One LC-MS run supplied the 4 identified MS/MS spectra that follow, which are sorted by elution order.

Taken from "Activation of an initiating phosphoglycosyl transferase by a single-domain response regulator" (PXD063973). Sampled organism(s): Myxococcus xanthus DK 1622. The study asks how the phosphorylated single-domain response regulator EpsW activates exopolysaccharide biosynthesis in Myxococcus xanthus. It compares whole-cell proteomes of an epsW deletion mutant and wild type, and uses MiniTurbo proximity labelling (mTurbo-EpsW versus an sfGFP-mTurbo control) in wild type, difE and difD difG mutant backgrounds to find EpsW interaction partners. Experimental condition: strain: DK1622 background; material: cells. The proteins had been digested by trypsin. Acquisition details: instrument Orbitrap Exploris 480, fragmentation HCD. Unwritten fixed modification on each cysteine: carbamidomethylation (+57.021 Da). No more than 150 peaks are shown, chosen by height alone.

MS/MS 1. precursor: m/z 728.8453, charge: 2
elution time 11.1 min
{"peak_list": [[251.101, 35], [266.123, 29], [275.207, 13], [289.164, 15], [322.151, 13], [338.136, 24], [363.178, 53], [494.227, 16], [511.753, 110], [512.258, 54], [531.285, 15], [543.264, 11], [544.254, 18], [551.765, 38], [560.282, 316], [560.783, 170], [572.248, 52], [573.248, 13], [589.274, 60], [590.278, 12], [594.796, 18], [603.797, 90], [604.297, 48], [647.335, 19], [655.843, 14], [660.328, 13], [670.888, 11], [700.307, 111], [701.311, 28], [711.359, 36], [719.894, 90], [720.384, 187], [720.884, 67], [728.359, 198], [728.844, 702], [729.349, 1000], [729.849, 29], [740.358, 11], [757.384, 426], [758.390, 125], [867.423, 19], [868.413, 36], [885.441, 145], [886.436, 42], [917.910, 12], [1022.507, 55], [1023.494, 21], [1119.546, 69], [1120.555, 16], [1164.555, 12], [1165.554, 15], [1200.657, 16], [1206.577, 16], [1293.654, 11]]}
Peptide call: SYSPHQPEEINR [secure]
Matched intensity: 83%
What each peak is:
729.35,precursor^2 M+1
728.84,precursor^2
757.38,y6
560.28,y9^2
560.78,y9^2 M+1
885.44,y7
758.39,y6 M+1
700.31,b6
511.75,y8^2
603.80,y10^2
1119.55,y9
589.27,internal PHQPE
1022.51,y8
512.26,y8^2 M+1
363.18,internal PHQ
572.25,b5
604.30,y10^2 M+1
551.77,y9-NH3^2
868.41,y7-NH3
251.10,b2
729.85,precursor^2 M+2
266.12,internal HQ
701.31,b6 M+1
338.14,b3
867.42,y7-H2O
594.80,y10-H2O^2
544.25,a5
1206.58,y10
1120.56,y9 M+1
531.29,y4
289.16,y2
322.15,internal SPH
660.33,y5
573.25,b5 M+1
590.28,internal PHQPE M+1
740.36,y6-NH3

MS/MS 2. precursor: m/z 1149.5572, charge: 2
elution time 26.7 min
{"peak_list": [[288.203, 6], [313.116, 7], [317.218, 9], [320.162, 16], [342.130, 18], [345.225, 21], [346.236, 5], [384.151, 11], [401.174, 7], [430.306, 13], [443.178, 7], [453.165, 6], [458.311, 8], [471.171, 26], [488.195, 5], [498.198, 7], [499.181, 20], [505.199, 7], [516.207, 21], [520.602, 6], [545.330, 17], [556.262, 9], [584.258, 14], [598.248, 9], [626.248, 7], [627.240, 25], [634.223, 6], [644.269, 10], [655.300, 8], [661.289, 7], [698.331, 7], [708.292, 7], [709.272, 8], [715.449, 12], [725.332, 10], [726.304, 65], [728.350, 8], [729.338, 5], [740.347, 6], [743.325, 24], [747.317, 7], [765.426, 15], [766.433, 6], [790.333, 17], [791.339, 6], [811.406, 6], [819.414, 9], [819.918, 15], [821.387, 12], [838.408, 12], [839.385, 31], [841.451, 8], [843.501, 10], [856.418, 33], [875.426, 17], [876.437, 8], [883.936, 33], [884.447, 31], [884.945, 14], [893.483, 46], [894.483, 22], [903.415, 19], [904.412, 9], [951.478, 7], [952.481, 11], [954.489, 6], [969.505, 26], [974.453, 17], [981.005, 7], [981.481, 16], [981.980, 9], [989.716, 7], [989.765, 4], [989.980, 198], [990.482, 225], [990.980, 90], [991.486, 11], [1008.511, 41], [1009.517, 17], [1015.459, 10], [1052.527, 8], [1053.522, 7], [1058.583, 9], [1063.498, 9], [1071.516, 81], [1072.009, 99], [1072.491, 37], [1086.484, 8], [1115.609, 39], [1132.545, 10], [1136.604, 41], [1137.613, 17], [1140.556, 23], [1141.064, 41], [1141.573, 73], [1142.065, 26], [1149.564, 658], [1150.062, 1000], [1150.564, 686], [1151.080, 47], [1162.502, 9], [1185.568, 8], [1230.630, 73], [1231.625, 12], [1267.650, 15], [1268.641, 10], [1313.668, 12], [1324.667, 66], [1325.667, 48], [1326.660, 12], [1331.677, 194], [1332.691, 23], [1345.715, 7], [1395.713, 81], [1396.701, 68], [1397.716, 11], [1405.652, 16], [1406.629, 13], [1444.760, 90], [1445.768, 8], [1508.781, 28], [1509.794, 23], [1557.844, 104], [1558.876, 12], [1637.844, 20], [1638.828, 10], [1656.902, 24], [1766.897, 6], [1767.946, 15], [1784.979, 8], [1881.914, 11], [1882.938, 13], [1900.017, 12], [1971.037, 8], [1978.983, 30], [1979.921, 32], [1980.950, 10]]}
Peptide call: GVYPDEEIAGMKDQGSYLGLR [secure]
Matched intensity: 73%
What each peak is:
1150.06,precursor^2 M+1
1150.56,precursor^2 M+2
1149.56,precursor^2
990.48,y18^2 M+1
989.98,y18^2
1072.01,y19^2 M+1
990.98,y18^2 M+2
1395.71,y13
1071.52,y19^2
1141.57,precursor-NH3^2 M+1
1324.67,y12
1325.67,y12 M+1
893.48,y8
1136.60,y10
1008.51,y9
1141.06,precursor-NH3^2
883.94,y16^2
839.39,b16^2
1978.98,y18
1508.78,y14
1142.07,precursor-NH3^2 M+2
471.17,internal PDEE
1140.56,precursor-H2O^2
1509.79,y14 M+1
894.48,y8 M+1
345.23,y3
1637.84,y15
903.42,b8
342.13,internal PDE
1137.61,y10 M+1
790.33,b7
1009.52,y9 M+1
974.45,b9
875.43,y16-NH3^2
1405.65,b13
320.16,b3
981.48,y18-NH3^2
819.92,y15^2 M+1
765.43,y7
1267.65,y11
584.26,internal PDEEI
1326.66,y12 M+2
991.49,y18^2 M+3
1881.91,y17
819.41,y15^2
981.98,y18-NH3^2 M+1
904.41,b8 M+1
1162.50,b11
458.31,y4
655.30,internal PDEEIA
505.20,internal YPDE
661.29,b6
766.43,y7 M+1
791.34,b7 M+1
1766.90,y16
288.20,y2

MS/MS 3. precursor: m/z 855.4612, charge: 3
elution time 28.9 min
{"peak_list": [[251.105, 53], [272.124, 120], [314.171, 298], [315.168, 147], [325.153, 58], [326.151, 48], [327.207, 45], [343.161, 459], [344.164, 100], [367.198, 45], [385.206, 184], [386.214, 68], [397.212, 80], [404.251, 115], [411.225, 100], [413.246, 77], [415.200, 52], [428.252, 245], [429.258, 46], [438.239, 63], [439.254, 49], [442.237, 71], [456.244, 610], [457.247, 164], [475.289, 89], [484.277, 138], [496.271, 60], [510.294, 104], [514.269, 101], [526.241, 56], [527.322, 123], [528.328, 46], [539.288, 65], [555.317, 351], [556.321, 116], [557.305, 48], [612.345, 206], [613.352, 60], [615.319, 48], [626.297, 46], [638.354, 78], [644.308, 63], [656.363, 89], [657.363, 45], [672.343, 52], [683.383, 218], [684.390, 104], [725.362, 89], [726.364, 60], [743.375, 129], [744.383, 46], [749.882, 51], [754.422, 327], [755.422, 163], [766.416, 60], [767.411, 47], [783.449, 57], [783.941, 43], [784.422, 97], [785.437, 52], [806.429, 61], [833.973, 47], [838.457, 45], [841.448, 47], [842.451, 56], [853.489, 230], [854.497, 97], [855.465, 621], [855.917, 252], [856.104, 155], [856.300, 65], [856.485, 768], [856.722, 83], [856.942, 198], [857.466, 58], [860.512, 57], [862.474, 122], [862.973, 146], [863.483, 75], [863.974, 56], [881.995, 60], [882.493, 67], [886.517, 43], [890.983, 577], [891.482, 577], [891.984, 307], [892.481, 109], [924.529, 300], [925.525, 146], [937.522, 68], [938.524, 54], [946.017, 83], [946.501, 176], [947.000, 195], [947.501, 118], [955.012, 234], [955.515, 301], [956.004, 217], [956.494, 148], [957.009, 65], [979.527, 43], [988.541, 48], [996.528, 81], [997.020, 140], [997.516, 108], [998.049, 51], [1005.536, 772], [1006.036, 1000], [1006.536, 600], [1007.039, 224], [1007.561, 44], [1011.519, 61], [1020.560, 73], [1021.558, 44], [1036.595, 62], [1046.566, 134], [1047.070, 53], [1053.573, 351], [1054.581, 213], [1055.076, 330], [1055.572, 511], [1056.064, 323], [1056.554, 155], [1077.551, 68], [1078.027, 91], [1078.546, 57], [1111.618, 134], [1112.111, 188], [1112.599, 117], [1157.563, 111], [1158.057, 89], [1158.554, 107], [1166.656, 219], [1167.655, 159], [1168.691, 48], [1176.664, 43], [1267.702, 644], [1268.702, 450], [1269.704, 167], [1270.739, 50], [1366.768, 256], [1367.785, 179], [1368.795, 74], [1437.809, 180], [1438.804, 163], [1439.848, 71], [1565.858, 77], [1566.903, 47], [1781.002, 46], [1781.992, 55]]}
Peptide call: AAAELVTQGGTQAVTLEAVAAHAGVTK [secure]
Matched intensity: 71%
What each peak is:
1006.04,y21^2 M+1
1005.54,y21^2
1267.70,y13
855.47,precursor^3
456.24,b5
1006.54,y21^2 M+2
890.98,y19^2
891.48,y19^2 M+1
1055.57,y22^2 M+1
343.16,b4
1268.70,y13 M+1
555.32,b6
1053.57,y11
1055.08,y22^2
754.42,y8
891.98,y19^2 M+2
955.52,y20^2 M+1
924.53,y10
314.17,internal AEL
1366.77,y14
428.25,a5
955.01,y20^2
853.49,y9
1007.04,y21^2 M+3
1166.66,y12
683.38,y7
1054.58,y11 M+1
612.35,y6
947.00,y20-NH3^2 M+1
1112.11,y23^2 M+1
385.21,internal AAEL
1437.81,y15
946.50,y20-NH3^2
1269.70,y13 M+2
457.25,b5 M+1
755.42,y8 M+1
1438.80,y15 M+1
1167.66,y12 M+1
315.17,a4
862.97,y18^2 M+1
925.53,y10 M+1
997.02,y21-NH3^2
1046.57,y22-NH3^2
1111.62,y23^2
527.32,a6
862.47,y18^2
272.12,internal AAE
947.50,y20-NH3^2 M+2
556.32,b6 M+1
404.25,y4
892.48,y19^2 M+3
997.52,y21-NH3^2 M+1
684.39,y7 M+1
344.16,b4 M+1
854.50,y9 M+1
784.42,b8
656.36,b7
475.29,y5
946.02,y20-H2O^2
996.53,y21-H2O^2
638.35,b7-H2O
1565.86,y16
386.21,internal AAEL M+1
438.24,b5-H2O
766.42,b8-H2O
613.35,y6 M+1
325.15,b4-H2O
1047.07,y22-NH3^2 M+1
841.45,b9
528.33,a6 M+1
429.26,a5 M+1
657.36,b7 M+1

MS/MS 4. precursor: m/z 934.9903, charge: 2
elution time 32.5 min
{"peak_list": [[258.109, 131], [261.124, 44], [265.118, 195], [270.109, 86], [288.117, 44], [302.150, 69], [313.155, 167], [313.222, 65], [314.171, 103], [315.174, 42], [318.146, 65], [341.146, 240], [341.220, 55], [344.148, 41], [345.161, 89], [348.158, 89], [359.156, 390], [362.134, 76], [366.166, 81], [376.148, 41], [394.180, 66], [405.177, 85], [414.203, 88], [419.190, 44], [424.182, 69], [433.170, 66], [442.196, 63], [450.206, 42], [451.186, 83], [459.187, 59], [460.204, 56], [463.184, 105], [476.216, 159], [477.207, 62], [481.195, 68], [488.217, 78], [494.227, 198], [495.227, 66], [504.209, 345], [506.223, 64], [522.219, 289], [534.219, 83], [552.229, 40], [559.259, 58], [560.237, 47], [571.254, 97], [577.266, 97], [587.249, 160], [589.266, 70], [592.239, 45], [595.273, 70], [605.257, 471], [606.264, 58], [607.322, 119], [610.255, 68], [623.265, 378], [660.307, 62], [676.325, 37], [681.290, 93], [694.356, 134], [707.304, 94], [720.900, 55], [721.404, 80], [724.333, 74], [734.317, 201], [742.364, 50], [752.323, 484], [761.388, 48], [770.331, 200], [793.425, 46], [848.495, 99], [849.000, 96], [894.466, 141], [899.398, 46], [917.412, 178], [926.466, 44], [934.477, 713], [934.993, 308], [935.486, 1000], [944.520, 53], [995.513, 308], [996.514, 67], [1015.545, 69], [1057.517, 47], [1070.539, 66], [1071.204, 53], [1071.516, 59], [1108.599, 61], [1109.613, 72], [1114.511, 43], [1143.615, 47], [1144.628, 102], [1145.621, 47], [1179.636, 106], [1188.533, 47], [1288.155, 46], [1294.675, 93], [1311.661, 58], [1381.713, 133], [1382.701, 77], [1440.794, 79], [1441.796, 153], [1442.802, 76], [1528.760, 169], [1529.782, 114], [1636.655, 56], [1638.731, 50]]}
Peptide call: AGLVFSDALTTVSPTYAR [probable]
Matched intensity: 15%
What each peak is:
934.99,precursor^2
995.51,y9
1528.76,y14
894.47,y8
694.36,y6
1381.71,y13
607.32,y5
1179.64,y11
1294.68,y12
996.51,y9 M+1
313.22,a4
1108.60,y10
341.22,b4
761.39,b8
793.43,y7
926.47,precursor-NH3^2